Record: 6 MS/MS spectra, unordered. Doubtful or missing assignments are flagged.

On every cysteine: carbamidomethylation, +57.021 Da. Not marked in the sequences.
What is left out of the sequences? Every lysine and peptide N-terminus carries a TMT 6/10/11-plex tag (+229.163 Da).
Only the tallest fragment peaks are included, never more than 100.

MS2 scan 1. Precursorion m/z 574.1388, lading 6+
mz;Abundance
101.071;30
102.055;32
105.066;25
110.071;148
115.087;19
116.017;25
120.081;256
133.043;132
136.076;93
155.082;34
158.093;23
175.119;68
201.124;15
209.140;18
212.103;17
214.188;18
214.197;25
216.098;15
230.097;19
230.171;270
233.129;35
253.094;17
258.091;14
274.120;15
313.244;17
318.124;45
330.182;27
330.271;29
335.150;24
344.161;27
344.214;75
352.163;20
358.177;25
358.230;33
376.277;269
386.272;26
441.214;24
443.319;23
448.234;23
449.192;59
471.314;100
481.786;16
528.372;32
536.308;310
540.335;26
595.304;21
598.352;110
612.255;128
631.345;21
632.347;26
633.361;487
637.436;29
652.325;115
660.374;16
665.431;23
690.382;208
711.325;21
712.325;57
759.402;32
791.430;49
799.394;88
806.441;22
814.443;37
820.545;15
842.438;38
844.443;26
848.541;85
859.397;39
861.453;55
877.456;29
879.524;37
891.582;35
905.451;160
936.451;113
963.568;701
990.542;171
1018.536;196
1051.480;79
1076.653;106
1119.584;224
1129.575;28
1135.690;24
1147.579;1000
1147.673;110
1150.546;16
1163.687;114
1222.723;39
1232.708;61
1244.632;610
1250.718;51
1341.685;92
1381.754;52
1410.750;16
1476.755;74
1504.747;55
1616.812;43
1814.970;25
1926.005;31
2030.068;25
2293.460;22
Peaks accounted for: 963.568 b4 | 230.171 intact tag | 120.081 Imm-F | 110.071 Imm-H | 133.043 Imm-C(cam) | 652.325 y5 | 1163.687 b6 | 936.451 y7 | 1076.653 b5 | 799.394 y6 | 848.541 b3 | 1051.480 y8 | 344.214 b1 | 175.119 y1 | 1232.708 b7-18 | 1250.718 b7 | 318.124 y2-17 | 1222.723 a7 | 528.372 internal GIK | 1926.005 y14-17 | 101.071 Imm-Q | 2030.068 y15 | 1814.970 y13 | 335.150 y2 | 1135.690 a6 | 448.234 y3 | 665.431 internal GIKH | 158.093 y1-17 | 595.304 y4 | 352.163 internal HVD | 1410.750 b8 | 1150.546 y9 | 820.545 a3
Call: NFKDISSCSQGIKHVDHFGFICR
Chance of being right: 0.99
Could also be: n/a

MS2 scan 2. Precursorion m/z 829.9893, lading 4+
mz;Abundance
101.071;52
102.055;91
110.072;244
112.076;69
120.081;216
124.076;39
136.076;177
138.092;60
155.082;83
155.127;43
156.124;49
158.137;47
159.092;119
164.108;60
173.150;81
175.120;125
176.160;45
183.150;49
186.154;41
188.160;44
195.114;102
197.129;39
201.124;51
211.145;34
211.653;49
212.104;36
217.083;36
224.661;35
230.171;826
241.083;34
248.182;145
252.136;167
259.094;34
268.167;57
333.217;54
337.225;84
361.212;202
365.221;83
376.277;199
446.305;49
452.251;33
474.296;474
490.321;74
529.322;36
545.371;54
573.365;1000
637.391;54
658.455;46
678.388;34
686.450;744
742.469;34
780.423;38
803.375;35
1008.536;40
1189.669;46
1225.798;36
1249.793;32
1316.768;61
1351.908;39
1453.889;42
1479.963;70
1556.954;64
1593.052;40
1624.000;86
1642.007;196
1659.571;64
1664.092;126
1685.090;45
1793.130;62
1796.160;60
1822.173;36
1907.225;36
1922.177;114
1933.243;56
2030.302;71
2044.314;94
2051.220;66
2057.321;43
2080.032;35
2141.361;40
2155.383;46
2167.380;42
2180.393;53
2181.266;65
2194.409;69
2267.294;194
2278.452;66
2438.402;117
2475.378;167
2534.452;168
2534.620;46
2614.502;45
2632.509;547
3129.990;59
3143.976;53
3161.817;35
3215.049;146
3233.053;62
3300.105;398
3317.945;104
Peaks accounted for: 573.365 b3 | 230.171 intact tag | 686.450 b4 | 474.296 b2 | 120.081 Imm-F | 361.212 b1 | 376.277 y1 | 2267.294 y13 | 2534.452 y16 | 252.136 internal PPG | 1664.092 y8 | 1922.177 y10 | 102.055 Imm-E | 365.221 internal IPPG | 490.321 y2 | 1479.963 y6 | 2051.220 y11 | 1793.130 y9 | 268.167 internal PGL | 637.391 y3 | 333.217 a1 | 545.371 a3 | 101.071 Imm-Q | 446.305 a2 | 658.455 a4 | 1593.052 y7 | 1351.908 y5 | 452.251 internal PPGLS
Call: MLVIPPGLSEEEEALQKKFNK
Chance of being right: 0.99
Could also be: n/a

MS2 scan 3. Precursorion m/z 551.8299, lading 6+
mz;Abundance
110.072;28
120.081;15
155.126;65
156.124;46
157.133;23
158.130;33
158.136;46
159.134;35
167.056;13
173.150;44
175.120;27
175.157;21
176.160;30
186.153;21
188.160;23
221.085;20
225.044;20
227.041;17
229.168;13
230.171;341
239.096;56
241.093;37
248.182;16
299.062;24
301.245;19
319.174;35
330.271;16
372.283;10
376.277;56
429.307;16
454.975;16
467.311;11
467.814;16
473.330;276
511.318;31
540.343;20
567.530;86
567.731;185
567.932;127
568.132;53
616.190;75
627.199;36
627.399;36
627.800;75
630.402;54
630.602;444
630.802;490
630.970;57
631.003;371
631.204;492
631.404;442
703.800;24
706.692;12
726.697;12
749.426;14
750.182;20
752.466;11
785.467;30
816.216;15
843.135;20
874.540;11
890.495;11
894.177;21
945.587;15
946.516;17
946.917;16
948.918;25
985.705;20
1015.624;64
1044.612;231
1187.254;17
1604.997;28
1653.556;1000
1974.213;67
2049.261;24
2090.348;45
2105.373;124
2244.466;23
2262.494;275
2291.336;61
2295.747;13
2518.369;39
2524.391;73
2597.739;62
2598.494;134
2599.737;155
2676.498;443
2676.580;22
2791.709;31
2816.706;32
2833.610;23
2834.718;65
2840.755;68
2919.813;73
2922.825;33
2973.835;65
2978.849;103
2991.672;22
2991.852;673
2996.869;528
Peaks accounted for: no ion series assigned
Call: none found

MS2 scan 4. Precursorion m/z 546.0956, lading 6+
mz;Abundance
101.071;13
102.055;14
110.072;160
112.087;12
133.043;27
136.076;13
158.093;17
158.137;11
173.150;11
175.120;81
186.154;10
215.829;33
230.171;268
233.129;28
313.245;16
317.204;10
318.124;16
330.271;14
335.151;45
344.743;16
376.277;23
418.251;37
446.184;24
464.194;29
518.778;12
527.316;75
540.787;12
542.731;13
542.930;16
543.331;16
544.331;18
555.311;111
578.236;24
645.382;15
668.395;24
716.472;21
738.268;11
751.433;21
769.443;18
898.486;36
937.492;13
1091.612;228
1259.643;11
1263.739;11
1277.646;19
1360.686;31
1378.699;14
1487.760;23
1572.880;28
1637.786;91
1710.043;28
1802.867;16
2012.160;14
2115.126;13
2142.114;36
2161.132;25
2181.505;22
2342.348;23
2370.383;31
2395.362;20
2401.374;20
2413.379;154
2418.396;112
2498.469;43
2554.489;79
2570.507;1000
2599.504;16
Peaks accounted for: 230.171 intact tag | 110.072 Imm-H | 555.311 b3 | 175.120 y1 | 527.316 a3 | 335.151 y2 | 418.251 b2 | 898.486 b6 | 2142.114 b15-18 | 1360.686 b10-18 | 464.194 y3 | 133.043 Imm-C(cam) | 446.184 y3-18 | 578.236 y4 | 668.395 b4 | 751.433 b5-18 | 1277.646 b9 | 544.331 internal GEK | 769.443 b5 | 158.093 y1-17 | 1802.867 b14 | 318.124 y2-17 | 645.382 internal TGEK | 102.055 Imm-E | 1378.699 b10 | 136.076 Imm-Y | 101.071 Imm-Q | 112.087 Imm-R-17 | 1259.643 b9-18 | 738.268 y5 | 317.204 b1
Call: STHLTEHQNTHTGEKPYNCNECR
Chance of being right: 0.99
Could also be: n/a

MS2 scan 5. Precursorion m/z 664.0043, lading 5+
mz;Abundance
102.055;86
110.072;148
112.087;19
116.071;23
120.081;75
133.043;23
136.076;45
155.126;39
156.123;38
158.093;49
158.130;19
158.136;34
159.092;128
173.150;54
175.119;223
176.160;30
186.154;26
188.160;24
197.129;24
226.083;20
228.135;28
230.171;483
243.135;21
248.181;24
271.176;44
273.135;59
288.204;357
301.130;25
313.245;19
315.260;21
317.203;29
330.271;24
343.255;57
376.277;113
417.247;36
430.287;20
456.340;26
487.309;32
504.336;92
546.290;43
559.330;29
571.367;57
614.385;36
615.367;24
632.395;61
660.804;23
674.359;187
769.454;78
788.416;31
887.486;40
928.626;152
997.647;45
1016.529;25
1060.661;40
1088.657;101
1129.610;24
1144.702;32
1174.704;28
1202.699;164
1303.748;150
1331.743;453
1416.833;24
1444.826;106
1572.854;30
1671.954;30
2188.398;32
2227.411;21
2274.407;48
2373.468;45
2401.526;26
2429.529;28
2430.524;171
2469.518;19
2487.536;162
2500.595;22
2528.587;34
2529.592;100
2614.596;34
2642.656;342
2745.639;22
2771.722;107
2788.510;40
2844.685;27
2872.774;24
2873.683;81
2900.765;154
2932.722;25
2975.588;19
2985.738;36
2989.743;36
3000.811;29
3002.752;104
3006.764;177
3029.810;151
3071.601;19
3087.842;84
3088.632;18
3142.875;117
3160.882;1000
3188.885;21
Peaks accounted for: no ion series assigned
Call: no reliable match

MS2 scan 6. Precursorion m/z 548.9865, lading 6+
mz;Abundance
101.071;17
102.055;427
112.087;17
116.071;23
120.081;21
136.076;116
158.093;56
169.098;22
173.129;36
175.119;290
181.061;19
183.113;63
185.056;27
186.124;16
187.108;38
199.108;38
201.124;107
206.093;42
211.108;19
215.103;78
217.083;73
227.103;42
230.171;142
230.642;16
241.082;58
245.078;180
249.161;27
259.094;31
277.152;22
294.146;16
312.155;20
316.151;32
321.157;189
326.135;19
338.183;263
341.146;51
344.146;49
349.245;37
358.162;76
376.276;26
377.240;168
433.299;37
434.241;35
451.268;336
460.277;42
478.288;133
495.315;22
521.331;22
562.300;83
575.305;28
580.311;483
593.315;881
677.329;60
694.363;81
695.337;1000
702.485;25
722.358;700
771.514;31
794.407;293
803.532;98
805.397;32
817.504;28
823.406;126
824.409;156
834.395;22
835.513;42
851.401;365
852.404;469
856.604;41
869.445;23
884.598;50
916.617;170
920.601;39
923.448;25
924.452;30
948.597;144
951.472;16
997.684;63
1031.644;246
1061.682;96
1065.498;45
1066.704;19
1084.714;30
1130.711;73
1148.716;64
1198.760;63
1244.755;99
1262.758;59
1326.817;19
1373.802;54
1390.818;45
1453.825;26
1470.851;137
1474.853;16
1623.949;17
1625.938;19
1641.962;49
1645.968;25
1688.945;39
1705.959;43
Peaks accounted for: 102.055 Imm-E | 175.119 y1 | 1031.644 y7 | 916.617 y6 | 948.597 b4 | 230.171 intact tag | 1470.851 y11 | 1244.755 y9 | 803.532 y5 | 1061.682 b5 | 1130.711 y8 | 1148.716 b6 | 997.684 b5-64 | 1198.760 b7-64 | 1262.758 b7 | 158.093 y1-17 | 1373.802 y10 | 884.598 b4-64 | 1641.962 b11-64 | 1390.818 b8 | 1705.959 b11 | 835.513 b3 | 920.601 a4 | 1688.945 b11-17 | 771.514 b3-64 | 1084.714 b6-64 | 817.504 b3-18 | 1453.825 y11-17 | 702.485 y4 | 1326.817 b8-64 | 112.087 Imm-R-17 | 101.071 Imm-Q
Call: M[Oxidation]KTILSNQTVDIPENVDITLKGR
Chance of being right: 0.99
Could also be: n/a

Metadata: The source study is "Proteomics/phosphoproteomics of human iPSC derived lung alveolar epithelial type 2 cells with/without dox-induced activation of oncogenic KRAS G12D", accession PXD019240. The sample under study is from Homo sapiens. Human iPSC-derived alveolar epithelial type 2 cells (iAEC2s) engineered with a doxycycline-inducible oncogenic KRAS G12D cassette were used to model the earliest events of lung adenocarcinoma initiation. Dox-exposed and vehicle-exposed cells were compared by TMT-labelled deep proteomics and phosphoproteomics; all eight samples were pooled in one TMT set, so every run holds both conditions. The proteins had been digested by trypsin. Instrument of acquisition: Q Exactive HF-X. The software merged each recognised isotope cluster into one peak at charge 1.